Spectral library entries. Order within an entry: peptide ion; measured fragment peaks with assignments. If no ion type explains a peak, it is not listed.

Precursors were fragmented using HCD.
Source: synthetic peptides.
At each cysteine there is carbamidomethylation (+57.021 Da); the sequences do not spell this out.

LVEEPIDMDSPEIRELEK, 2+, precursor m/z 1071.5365
    102.055 = 3 "Imm-E"
    147.112 = 12 "y1"
    183.149 = 58 "int PI-CO"
    185.165 = 100 "a2"
    211.144 = 19 "int PI"
    213.159 = 74 "b2"
    227.102 = 9 "int EP"
    229.118 = 20 "int VE"
    241.081 = 19 "int EE-H2O"
    243.133 = 8 "int EI"
    258.143 = 8 "y2-H2O"
    259.092 = 23 "int EE"
    326.172 = 56 "int PID"
    342.203 = 23 "b3"
    356.148 = 9 "int EEP"
    358.160 = 11 "int VEE"
    443.247 = 9 "a4"
    471.241 = 14 "b4"
    550.804 = 8 "y9++"
    659.265 = 9 "int PIDMDS"
    674.375 = 8 "y5"
    787.466 = 20 "y6"
    836.415 = 12 "y14++"
    1013.569 = 39 "y8"
    1083.573 = 13 "y9-NH3"
    1100.598 = 85 "y9"
    1215.626 = 24 "y10"
    1346.672 = 34 "y11"
    1461.678 = 29 "y12"
    1671.824 = 28 "y14"
    1672.815 = 36 "y14 isotope"
Estimated confidence: 99%

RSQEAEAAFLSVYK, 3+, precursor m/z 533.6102
    120.081 = 39 "Imm-F"
    129.102 = 17 "y1-H2O"
    130.086 = 5 "y1-NH3"
    136.076 = 6 "Imm-Y"
    147.113 = 12 "y1"
    191.118 = 5 "int AF-CO"
    201.087 = 10 "int EA"
    201.123 = 6 "int LS"
    219.112 = 6 "int AF"
    233.165 = 9 "int FL-CO"
    251.125 = 9 "b4++"
    261.159 = 6 "int FL"
    286.643 = 19 "b5++"
    310.176 = 17 "y2"
    351.164 = 29 "b6++"
    372.198 = 9 "b3"
    377.677 = 5 "b7-H2O++"
    378.718 = 18 "y6++"
    386.683 = 41 "b7++"
    409.245 = 10 "y3"
    414.237 = 8 "y7++"
    422.201 = 21 "b8++"
    449.754 = 5 "y8++"
    495.734 = 9 "b9++"
    496.279 = 49 "y4"
    501.241 = 50 "b4"
    514.273 = 6 "y9++"
    572.278 = 47 "b5"
    609.360 = 60 "y5"
    701.321 = 86 "b6"
    756.429 = 100 "y6"
    772.357 = 60 "b7"
    827.466 = 59 "y7"
    843.395 = 46 "b8"
    898.503 = 35 "y8"
    990.463 = 15 "b9"
    1027.544 = 14 "y9"
Estimated confidence: 99%